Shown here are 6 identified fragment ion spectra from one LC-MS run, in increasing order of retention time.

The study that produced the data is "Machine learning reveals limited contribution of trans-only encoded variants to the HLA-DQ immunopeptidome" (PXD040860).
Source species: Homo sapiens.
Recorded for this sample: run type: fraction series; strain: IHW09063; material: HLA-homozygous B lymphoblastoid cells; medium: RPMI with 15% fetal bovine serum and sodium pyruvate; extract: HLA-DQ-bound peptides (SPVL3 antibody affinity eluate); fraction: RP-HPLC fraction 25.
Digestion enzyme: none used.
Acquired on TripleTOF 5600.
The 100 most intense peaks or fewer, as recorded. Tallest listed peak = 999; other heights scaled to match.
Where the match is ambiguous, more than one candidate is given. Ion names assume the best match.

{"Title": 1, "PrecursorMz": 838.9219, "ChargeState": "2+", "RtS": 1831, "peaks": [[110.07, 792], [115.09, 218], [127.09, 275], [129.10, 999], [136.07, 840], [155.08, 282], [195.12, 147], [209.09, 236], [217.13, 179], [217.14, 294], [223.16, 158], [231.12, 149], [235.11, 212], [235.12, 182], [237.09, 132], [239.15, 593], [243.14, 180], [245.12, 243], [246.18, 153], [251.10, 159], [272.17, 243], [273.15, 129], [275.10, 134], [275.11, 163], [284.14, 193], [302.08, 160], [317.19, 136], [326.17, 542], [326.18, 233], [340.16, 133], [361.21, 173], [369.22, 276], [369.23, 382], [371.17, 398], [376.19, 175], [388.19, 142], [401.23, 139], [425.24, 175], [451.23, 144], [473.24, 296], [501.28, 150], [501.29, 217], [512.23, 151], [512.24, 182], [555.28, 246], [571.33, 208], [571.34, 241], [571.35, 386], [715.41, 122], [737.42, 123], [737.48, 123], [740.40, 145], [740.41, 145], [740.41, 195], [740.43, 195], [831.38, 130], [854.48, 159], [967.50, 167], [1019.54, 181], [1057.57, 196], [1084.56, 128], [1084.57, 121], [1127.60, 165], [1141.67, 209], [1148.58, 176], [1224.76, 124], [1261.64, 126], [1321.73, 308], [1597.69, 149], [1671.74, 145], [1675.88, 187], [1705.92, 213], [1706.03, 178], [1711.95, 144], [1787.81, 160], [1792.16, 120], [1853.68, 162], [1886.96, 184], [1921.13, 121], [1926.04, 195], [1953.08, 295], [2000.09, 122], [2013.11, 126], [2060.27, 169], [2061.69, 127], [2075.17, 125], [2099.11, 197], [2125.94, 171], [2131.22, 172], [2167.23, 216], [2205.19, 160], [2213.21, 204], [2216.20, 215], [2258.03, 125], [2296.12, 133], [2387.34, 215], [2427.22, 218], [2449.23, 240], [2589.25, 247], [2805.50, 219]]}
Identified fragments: 246.18 [y(2) +VK], 361.21 [y(3) +D], 571.34 [y(5) +PI], 1019.54 [y(9)], 1148.58 [y(10) +E], 1261.64 [y(11) +I], 155.08 [b(2) +GP], 129.10 [y(1)-H2O], 1084.56 [y(10)-CH4SO], 284.14 [b(3)-H2O], 512.24 [b(5)-NH3], 127.09 [a(2)]
Candidate sequences:
1. GPFNIESVM[Oxidation]DPIDVK: 0.90
Monoisotopic mass: 1675.8127 Da
Precursor mass error: +9.8 ppm
Residues whose order the peaks leave open: G1-P2, F3-N4, S7-D10, P11-I12, V14-K15

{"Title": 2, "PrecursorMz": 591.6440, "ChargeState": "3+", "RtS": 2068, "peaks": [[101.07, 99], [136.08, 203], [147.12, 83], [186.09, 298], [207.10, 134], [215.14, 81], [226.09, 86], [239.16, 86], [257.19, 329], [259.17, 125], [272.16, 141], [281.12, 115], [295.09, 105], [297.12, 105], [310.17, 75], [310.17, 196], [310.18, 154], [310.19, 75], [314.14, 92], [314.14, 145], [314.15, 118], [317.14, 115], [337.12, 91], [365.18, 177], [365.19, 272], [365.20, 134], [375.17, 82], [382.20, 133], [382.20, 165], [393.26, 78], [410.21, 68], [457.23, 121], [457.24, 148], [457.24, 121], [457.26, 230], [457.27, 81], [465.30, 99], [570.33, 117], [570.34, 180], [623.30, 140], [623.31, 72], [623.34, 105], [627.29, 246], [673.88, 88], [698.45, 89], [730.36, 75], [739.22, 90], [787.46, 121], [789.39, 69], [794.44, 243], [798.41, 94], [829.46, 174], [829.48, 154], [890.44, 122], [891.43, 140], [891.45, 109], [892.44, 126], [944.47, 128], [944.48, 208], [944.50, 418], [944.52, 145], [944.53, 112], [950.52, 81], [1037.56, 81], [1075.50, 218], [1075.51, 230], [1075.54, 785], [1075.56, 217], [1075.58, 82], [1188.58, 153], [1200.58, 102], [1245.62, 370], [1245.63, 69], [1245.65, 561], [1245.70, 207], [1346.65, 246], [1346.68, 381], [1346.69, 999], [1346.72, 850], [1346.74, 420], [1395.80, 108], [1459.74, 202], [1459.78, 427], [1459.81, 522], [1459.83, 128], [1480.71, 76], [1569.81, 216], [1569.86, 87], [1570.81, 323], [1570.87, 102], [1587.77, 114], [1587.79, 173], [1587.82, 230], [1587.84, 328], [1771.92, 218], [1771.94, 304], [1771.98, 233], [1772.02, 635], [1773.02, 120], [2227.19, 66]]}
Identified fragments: 310.17 [y(2) +YK], 457.24 [y(3) +F], 570.33 [y(4) +I], 698.45 [y(5) +K], 829.46 [y(6) +M], 944.48 [y(7) +D], 1075.54 [y(8) +M], 1188.58 [y(9) +L], 1245.63 [y(10) +G], 623.31 [y(10)²⁺], 1346.68 [y(11) +T], 1459.78 [y(12) +L], 1587.84 [y(13) +Q], 794.44 [y(13)²⁺], 186.09 [b(2) +AN], 314.14 [b(3) +Q], 944.47 [b(9)], 1075.50 [b(10) +M], 1569.81 [y(13)-H2O], 1570.81 [y(13)-NH3], 297.12 [b(3)-NH3], 410.21 [b(4)-NH3], 272.16 [int(LTG)], 375.17 [int(DMK)], 457.24 [int(NQLT)], 101.07 [immonium Q], 136.08 [immonium Y]
Candidate sequences:
1. ANQLTGLMDMKIFYK: 0.99
Monoisotopic mass: 1771.9001 Da
Precursor mass error: +5.7 ppm
Taxon: Homo sapiens
Residues whose order the peaks leave open: A1-N2, Y14-K15

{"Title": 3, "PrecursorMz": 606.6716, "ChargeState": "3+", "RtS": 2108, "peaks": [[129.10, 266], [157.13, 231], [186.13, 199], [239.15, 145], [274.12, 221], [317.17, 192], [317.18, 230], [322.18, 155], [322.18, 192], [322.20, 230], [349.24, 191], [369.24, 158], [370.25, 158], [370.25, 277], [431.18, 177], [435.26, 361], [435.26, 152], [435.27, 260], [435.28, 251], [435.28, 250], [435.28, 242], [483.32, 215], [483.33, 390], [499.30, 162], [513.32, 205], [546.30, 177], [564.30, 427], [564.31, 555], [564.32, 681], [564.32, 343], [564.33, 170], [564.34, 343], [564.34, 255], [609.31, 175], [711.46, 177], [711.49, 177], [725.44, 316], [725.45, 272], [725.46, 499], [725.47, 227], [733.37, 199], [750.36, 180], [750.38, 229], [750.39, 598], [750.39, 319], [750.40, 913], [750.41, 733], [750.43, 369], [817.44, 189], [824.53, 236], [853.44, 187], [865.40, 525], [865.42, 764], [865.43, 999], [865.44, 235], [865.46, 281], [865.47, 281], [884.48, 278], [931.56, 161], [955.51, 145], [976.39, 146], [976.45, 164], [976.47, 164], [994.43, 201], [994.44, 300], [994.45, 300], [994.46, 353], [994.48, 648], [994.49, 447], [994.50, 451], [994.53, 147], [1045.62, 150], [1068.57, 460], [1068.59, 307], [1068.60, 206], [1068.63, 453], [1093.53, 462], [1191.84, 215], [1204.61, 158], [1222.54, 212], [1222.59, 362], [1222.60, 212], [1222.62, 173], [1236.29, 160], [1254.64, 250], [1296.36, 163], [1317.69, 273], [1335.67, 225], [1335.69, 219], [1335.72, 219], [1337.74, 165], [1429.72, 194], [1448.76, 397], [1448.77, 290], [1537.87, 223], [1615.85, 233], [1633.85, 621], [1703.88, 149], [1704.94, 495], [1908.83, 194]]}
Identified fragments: 322.18 [y(2) +FR], 435.27 [y(3) +I], 564.31 [y(4) +E], 750.39 [y(5) +W], 865.42 [y(6) +D], 994.46 [y(7) +E], 1093.53 [y(8) +V], 1222.59 [y(9) +E], 1335.67 [y(10) +I], 1448.76 [y(11) +I], 1633.85 [y(13) +GK], 817.44 [y(13)²⁺], 1704.94 [y(14) +A], 370.25 [b(4)], 483.33 [b(5) +I], 725.45 [b(7) +IE], 824.53 [b(8) +V], 1068.59 [b(10) +ED], 1254.64 [b(11) +W], 546.30 [y(4)-H2O], 733.37 [y(5)-NH3], 976.45 [y(7)-H2O], 1615.85 [y(13)-H2O], 157.13 [a(2)]
Candidate sequences:
1. IAGKIIEVEDWEIFR: 0.99
Monoisotopic mass: 1816.9723 Da
Precursor mass error: +11.3 ppm
Taxon: Homo sapiens
Residues whose order the peaks leave open: G3-K4, F14-R15

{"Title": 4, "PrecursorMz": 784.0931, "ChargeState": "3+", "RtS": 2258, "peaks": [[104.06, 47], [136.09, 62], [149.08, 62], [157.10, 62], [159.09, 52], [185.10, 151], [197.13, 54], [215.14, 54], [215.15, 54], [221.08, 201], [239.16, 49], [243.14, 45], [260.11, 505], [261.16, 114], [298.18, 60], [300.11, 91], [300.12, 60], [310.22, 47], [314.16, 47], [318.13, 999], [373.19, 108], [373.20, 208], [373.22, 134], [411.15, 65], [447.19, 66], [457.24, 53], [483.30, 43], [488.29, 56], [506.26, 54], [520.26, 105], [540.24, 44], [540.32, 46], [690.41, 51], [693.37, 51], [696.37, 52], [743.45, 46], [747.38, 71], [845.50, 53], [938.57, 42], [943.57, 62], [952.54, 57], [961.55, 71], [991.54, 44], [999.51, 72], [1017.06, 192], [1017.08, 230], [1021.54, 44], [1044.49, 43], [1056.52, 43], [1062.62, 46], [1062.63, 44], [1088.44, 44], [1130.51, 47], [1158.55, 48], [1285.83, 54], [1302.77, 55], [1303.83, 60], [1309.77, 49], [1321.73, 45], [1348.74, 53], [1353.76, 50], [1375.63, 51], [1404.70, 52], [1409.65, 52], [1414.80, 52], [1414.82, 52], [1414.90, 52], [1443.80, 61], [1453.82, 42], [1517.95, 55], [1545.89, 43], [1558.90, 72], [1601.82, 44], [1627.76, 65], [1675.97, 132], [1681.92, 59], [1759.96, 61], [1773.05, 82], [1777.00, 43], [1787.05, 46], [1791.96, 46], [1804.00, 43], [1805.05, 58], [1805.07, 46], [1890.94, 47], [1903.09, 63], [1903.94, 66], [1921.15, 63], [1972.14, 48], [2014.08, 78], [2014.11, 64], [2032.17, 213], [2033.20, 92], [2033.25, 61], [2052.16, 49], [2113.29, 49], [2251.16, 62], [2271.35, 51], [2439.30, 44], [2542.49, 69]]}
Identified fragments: 221.08 [y(2) +SD], 318.13 [y(3) +P], 447.19 [y(4) +E], 260.11 [b(2) +MQ], 373.19 [b(3) +I], 520.26 [b(4) +F], 961.55 [b(8)], 1062.62 [b(9) +T], 1348.74 [b(12) +GKT], 1675.97 [b(15) +ITL], 1805.05 [b(16) +E], 952.54 [b(17)²⁺ +V], 2033.20 [b(18) +E], 1017.06 [b(18)²⁺], 300.12 [y(3)-H2O], 943.57 [b(8)-H2O], 1443.80 [b(13)-H2O], 1545.89 [b(14)-NH3], 1787.05 [b(16)-H2O], 488.29 [int(QIFV)], 104.06 [immonium M]
Candidate sequences:
1. MQIFVKTLTGKTITLEVEPSD: 0.99
Monoisotopic mass: 2349.2501 Da
Precursor mass error: +3.1 ppm
Residues whose order the peaks leave open: M1-Q2, V5-L8, G10-T12, I13-L15, S20-D21

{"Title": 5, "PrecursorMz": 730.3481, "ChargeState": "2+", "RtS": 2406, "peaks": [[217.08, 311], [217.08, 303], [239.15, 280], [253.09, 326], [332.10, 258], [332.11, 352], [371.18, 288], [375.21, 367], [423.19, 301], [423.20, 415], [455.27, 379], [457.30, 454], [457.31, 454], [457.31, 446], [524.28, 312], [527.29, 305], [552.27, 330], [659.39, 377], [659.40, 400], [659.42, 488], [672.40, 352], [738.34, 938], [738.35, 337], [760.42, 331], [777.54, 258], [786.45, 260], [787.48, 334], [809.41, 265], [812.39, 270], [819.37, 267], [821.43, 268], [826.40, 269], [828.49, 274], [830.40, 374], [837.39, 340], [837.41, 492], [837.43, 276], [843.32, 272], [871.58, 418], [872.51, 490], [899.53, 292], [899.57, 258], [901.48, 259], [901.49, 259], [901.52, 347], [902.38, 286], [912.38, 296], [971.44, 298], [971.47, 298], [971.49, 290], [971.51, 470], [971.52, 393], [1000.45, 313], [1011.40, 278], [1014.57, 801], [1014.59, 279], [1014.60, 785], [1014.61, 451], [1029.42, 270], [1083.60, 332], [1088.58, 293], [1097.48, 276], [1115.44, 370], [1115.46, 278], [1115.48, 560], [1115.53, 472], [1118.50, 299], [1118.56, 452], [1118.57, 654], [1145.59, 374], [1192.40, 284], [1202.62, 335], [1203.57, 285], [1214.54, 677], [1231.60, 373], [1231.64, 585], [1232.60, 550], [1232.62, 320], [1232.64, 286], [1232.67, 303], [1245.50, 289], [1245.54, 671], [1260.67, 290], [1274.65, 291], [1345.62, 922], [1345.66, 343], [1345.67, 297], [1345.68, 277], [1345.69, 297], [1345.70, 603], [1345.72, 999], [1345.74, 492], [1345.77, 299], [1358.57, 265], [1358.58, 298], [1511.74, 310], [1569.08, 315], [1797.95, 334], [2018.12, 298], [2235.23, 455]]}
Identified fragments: 253.09 [b(2) +HD], 552.27 [b(4) +WL], 738.34 [b(6) +AD], 837.39 [b(7) +V], 1000.45 [b(8) +Y], 1115.48 [b(9) +D], 1214.54 [b(10) +V], 819.37 [b(7)-H2O], 1097.48 [b(9)-H2O], 809.41 [a(7)]
Candidate sequences:
1. HDWLADVYDVNI: 0.90
Monoisotopic mass: 1458.6779 Da
Precursor mass error: +2.5 ppm
Taxon: Homo sapiens
Residues whose order the peaks leave open: H1-D2, W3-L4, A5-D6, N11-I12

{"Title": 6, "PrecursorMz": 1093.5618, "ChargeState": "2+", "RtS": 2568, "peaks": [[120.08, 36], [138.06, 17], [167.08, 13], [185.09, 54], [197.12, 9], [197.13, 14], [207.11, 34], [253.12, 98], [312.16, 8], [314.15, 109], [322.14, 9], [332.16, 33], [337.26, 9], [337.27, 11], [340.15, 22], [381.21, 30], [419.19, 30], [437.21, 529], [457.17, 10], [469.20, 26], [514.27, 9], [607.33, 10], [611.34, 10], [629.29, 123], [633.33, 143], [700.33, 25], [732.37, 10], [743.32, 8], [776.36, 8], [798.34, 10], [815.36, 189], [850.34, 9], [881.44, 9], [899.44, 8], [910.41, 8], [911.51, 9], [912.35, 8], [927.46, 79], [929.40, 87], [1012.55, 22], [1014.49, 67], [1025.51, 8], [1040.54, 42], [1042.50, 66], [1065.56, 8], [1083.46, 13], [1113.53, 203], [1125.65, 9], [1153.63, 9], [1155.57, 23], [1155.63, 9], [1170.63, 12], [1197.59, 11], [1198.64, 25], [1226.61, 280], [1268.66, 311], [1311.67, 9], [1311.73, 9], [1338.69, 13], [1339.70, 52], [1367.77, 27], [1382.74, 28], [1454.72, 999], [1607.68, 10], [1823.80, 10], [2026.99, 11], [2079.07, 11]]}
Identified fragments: 253.12 [y(2) +FS], 340.15 [y(3) +S], 437.21 [y(4) +P], 633.33 [y(6) +PV], 700.33 [b(6)], 815.36 [b(7) +D], 929.40 [b(8) +N], 1042.50 [b(9) +I], 1113.53 [b(10) +A], 1226.61 [b(11) +I], 1339.70 [b(12) +I], 1454.72 [b(13) +D], 322.14 [y(3)-H2O], 798.34 [b(7)-NH3], 1014.49 [a(9)], 197.13 [int(VP)], 312.16 [int(DVP)], 314.15 [int(PSF-H2O)], 332.16 [int(PSF)], 381.21 [int(PVPS)], 514.27 [int(DIRE)], 120.08 [immonium F]
Candidate sequences:
1. ADIREDDNIAIIDVPVPSFS: 0.99
Monoisotopic mass: 2185.0903 Da
Precursor mass error: +8.6 ppm
Taxon: Homo sapiens
Residues whose order the peaks leave open: A1-D6, P15-V16, F19-S20